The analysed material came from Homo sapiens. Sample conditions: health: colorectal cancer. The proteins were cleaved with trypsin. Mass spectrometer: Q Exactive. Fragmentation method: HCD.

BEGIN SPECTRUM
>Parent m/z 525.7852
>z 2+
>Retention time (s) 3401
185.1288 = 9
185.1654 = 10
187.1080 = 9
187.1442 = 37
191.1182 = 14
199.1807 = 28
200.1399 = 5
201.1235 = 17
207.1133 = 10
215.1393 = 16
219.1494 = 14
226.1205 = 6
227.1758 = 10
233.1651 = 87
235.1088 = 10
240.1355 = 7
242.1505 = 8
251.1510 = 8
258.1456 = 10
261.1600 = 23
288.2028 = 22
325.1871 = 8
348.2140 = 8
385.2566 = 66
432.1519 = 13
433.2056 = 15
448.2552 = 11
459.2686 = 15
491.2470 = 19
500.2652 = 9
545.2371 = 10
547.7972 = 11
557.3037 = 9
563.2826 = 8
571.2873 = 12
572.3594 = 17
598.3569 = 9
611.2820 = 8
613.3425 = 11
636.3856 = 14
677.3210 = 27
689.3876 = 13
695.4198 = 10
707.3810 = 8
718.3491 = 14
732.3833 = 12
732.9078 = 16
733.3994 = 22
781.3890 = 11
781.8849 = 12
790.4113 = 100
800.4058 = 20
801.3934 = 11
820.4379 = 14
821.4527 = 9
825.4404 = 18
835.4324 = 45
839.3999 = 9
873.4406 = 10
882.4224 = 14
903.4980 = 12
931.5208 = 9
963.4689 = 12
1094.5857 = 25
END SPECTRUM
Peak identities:
m/z 233.1651: a(2)
m/z 261.1600: b(2)
m/z 432.1519: int(NDW[Oxidation])
m/z 448.2552: y(3)
m/z 545.2371: int(INDW[Oxidation])
m/z 563.2826: y(4)
m/z 677.3210: y(5)
m/z 790.4113: y(6)
m/z 903.4980: y(7)
First choice: FIINDW[Oxidation]VK [75%]